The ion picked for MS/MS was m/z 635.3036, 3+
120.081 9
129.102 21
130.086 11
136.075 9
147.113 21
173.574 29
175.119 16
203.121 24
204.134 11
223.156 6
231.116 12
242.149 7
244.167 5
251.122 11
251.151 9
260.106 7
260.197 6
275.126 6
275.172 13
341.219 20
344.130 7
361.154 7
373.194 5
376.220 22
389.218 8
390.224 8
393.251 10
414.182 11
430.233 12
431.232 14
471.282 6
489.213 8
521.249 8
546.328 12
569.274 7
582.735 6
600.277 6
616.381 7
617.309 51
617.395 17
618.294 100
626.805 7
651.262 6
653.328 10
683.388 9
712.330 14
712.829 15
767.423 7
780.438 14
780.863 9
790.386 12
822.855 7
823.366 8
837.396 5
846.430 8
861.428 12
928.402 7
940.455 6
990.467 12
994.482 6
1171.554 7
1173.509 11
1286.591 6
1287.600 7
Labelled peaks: a2 203.12 | y1-H2O 129.10 | y1 147.11 | y12++ iso1 712.83 | y7 780.44 | y12++ 712.33 | b2 231.12 | y5 546.33 | y1-NH3 130.09 | y10 1173.51 | y13++ 780.86 | y6 683.39 | b7 846.43 | internal-PHSQA 521.25 | b14++ 822.86 | y11 iso1 1287.60 | y11 1286.59 | y2 260.20 | y14++ 837.40
Putative peptide: MVIHHLDEC[Methylthio]PHSQALK [99%]
Mods: methylthio (MMTS) blocking on C9 | Calculated mass: 1902.8903 Da | Mass error: -0.7 ppm | Explained intensity: 28% | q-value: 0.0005 | Protein match: Anterior gradient protein 2 homolog (Agr2, O88312) | Organism: Mus musculus | Precursor neutral mass: 1902.889 Da | Specificity: one end was not made by the enzyme

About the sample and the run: The sample originates from Mus musculus. Sample conditions: material: lacrimal gland; strain: BALB/c; health: healthy control; time: 38 weeks of age; extract: urea lysate, S-Trap tryptic digest. Proteins were digested with trypsin. Acquisition details: instrument Orbitrap Fusion ETD, fragmentation HCD.